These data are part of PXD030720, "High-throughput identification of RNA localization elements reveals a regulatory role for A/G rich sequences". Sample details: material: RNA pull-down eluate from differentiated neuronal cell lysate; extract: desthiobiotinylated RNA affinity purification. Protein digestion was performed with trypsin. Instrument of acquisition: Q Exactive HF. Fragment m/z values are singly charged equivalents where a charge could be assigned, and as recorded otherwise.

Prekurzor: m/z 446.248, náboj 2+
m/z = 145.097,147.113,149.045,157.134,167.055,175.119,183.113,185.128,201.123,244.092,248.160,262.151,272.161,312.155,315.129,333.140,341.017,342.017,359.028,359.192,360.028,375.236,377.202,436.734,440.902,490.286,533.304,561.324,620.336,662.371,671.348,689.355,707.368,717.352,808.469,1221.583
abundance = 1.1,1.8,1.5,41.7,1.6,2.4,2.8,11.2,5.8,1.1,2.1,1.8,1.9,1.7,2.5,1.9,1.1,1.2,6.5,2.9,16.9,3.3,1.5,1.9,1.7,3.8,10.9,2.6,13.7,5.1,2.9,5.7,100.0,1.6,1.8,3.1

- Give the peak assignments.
  y1 = 175.119, y2 = 262.151, y3 = 375.236, y5 = 533.304, y6 = 620.336, y7 = 707.368, b2 = 185.128, b3 = 272.161, b4 = 359.192, y7-H2O = 689.355, a2 = 157.134, int. IS-H2O = 183.113, int. IS = 201.123, int. SSSA = 333.140

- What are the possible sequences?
  AISSSAISR
Confidence in the match: 99%

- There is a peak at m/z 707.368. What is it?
  The peak at m/z 707.368 is assigned to y7, which represents the last 7 residues (SSSAISR), charge 1+.

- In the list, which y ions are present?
  y1, y2, y3, y5, y6 and y7.

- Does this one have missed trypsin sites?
  No, none.